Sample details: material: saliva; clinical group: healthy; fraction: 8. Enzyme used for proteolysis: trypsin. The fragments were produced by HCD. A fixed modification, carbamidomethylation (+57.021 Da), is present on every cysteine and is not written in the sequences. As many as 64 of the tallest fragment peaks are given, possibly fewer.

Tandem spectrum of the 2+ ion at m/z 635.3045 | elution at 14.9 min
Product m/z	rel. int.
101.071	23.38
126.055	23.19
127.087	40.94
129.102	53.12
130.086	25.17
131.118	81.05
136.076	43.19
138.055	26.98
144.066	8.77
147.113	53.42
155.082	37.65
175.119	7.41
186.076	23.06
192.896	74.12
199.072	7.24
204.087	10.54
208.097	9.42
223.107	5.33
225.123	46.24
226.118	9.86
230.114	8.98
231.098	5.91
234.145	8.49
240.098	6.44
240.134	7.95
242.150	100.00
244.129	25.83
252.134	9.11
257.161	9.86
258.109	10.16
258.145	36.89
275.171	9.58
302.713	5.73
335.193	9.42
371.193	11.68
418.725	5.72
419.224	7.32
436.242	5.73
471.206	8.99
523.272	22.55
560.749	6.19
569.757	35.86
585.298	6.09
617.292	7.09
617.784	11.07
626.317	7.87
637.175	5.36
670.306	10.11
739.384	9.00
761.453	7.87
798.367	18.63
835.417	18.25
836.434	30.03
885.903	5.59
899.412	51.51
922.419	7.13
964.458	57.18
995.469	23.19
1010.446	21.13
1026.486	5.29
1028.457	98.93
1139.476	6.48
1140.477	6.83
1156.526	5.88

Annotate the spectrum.
242.150 = b2+, 1028.457 = y9+, 964.458 = y9-CH4SO+, 147.113 = y1+, 129.102 = y1-H2O+, 899.412 = y8+, 225.123 = b2-NH3+, 569.757 = y10-H2O++, 130.086 = y1-NH3+, 101.071 = immonium Q, 523.272 = y5+, 1010.446 = y9-H2O+, 798.367 = y7+, 835.417 = y8-CH4SO+, 371.193 = b3+, 670.306 = y6+, 335.193 = y3+, 234.145 = y2+, 1156.526 = y10+, 436.242 = y4+

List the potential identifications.
LQETQM[+15.9949]STTSK (99%)

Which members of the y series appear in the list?
y1, y2, y3, y4, y5, y6, y7, y8, y9 and y10.

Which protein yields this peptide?
Homeobox protein cut-like 1 (CUX1, P39880), residues 179 to 189.

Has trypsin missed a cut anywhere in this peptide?
No, none.